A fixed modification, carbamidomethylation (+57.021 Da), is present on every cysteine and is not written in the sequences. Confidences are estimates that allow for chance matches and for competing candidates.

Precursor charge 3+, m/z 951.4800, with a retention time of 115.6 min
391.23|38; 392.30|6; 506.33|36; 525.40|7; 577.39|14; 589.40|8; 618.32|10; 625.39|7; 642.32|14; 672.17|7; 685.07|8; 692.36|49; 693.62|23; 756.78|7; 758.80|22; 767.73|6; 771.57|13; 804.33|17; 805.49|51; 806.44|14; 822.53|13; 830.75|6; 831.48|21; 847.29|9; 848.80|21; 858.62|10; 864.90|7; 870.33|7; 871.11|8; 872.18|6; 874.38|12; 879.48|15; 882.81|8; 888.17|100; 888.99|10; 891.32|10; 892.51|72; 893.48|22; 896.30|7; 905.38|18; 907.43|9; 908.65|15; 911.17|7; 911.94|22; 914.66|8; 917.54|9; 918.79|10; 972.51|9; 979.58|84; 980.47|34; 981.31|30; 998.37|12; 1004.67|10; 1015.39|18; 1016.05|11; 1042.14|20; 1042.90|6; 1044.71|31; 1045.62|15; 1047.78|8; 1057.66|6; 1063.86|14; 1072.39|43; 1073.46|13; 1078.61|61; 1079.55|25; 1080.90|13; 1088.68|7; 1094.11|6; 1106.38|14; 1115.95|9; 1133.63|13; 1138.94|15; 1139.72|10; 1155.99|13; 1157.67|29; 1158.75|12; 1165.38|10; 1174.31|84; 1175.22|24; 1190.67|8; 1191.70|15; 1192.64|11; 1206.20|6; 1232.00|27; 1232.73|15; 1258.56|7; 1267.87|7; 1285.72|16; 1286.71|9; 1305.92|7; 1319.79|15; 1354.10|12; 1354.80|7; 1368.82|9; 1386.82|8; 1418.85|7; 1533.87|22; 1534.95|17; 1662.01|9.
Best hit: VSLENVESGEIQTFQIVSSIDADPFK
Estimated confidence: secure, 99%
Precursor mass error: +1.9 ppm; Share of listed intensity explained: 67%; Bond coverage: 18 of 25; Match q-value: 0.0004; Precursor neutral mass: 2851.418 Da; Order not shown by the fragments: V1-N5, G9-E10, P24-K26
Annotated peaks:
391.23,y(3)
506.33,y(4)
577.39,y(5)
692.36,y(6)
805.49,y(7)
892.51,y(8)
979.58,y(9)
1078.61,y(10)
1191.70,y(11)
1319.79,y(12)
848.80,y(15)^2
905.38,y(16)^2
998.37,y(18)^2
1106.38,y(20)^2
1155.99,y(21)^2
642.32,b(6)
771.57,b(7)
858.62,b(8)
1044.71,b(10)
1157.67,b(11)
1285.72,b(12)
1386.82,b(13)
1533.87,b(14)
767.73,b(14)^2
1662.01,b(15)
831.48,b(15)^2
888.17,b(16)^2
1138.94,b(21)^2
1174.31,b(22)^2
1232.00,b(23)^2
525.40,b(5)-H2O
625.39,b(6)-NH3
685.07,b(13)-H2O^2
822.53,b(15)-H2O^2
1072.39,b(20)-H2O^2
1165.38,b(22)-H2O^2
392.30,y(3)+i
806.44,y(7)+i
893.48,y(8)+i
980.47,y(9)+i
1045.62,b(10)+i
1079.55,y(10)+i
1158.75,b(11)+i
1192.64,y(11)+i
1286.71,b(12)+i
1534.95,b(14)+i

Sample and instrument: Species listed for the study: Mesomycoplasma hyopneumoniae 232 and Mycoplasma feriruminatoris. Recorded for this sample: strain: 232; material: cells; medium: Hayflick medium without glucose with 0.5% sodium pyruvate; time: 48 h growth. Protease for the digest: trypsin. These are CID spectra acquired on LTQ Orbitrap Velos. MS2 resolution: low (0.5 m/z tolerance).